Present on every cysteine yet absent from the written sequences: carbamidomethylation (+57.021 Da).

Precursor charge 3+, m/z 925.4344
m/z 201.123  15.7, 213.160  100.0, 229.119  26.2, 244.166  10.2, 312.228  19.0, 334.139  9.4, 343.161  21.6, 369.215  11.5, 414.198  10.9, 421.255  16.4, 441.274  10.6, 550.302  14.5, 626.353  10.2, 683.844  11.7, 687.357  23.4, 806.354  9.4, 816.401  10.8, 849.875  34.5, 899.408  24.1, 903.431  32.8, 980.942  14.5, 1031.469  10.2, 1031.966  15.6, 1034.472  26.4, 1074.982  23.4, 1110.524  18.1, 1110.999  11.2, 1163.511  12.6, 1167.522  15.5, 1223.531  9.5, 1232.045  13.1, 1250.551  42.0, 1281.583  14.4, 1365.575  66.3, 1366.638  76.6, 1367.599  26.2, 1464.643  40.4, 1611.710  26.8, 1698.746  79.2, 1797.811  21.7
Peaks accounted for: y3 +FVR = 421.255 | y4 +E = 550.302 | y5 +H = 687.357 | y6 +E = 816.401 | y7 +S = 903.431 | y8 +M = 1034.472 | y9 +E = 1163.511 | y10 +S = 1250.551 | y11 +D = 1365.575 | y12 +V = 1464.643 | y13 +F = 1611.710 | y13²⁺ = 806.354 | y14 +S = 1698.746 | y14²⁺ = 849.875 | y15 +V = 1797.811 | y15²⁺ = 899.408 | y16²⁺ +Y = 980.942 | y17²⁺ +T = 1031.469 | y18²⁺ +S = 1074.982 | y20²⁺ +NA = 1167.522 | y21²⁺ +E = 1232.045 | y22²⁺ +V = 1281.583 | b2 +LV = 213.160 | b3 +V = 312.228 | b4 +E = 441.274 | b6 +NA = 626.353 | y21-NH3²⁺ = 1223.531 | VE-CO internal = 201.123 | VE internal = 229.119 | VEN internal = 343.161 | VENA internal = 414.198 | y17²⁺+i = 1031.966
First choice: LVVENASTYVSFVDSEMSEHEFVR
Confidence: 99%
Mods: none
Matched intensity: 82%
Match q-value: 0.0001
Observed mass: 2773.281 Da

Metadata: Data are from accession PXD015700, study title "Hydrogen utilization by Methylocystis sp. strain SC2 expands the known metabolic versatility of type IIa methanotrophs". The sample was obtained from Methylocystis hydrogenophila. Sample conditions: strain: SC2; material: cells. Proteins were cut into peptides with trypsin. Which instrument? Q Exactive.